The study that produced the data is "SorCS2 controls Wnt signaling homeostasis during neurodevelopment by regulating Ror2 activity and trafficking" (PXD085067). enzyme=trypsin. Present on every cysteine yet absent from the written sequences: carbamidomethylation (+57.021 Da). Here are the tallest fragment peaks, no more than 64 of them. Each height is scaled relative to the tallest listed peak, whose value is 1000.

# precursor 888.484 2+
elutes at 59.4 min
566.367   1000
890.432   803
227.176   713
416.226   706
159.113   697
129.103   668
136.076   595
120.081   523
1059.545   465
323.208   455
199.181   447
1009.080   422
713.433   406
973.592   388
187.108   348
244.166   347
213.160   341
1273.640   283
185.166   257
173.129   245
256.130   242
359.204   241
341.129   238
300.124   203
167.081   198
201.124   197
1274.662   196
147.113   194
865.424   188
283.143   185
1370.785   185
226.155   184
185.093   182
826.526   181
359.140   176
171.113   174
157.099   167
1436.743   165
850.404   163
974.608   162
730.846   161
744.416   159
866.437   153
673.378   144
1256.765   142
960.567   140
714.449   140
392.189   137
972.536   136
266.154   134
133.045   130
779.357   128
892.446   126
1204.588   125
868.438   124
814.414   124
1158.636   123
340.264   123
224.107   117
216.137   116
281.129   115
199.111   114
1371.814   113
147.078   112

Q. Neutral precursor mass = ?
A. It comes to 1774.953 Da, via (m/z − 1.00728) × 2.

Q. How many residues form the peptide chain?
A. The peptide has 16 residues.

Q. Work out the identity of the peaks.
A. {"Imm-F": 120.081, "y1-H2O": 129.103, "y1": 147.113, "y2-H2O": 226.155, "y2": 244.166, "y5": 566.367, "y6": 713.433, "y7": 826.526, "y8": 973.592, "y13": 1370.785}

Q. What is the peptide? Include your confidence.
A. EFEGGPSVFLFPPKPK [high]

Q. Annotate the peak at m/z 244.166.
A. Identity of m/z 244.166: y2 - the last 2 residues (PK), charge 1+.

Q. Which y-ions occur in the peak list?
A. y1, y2, y5, y6, y7, y8 and y13.

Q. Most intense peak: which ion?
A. The ion observed at m/z 566.367 is y5. It represents the last 5 residues (PPKPK), charge 1+.

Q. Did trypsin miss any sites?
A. Count: 0.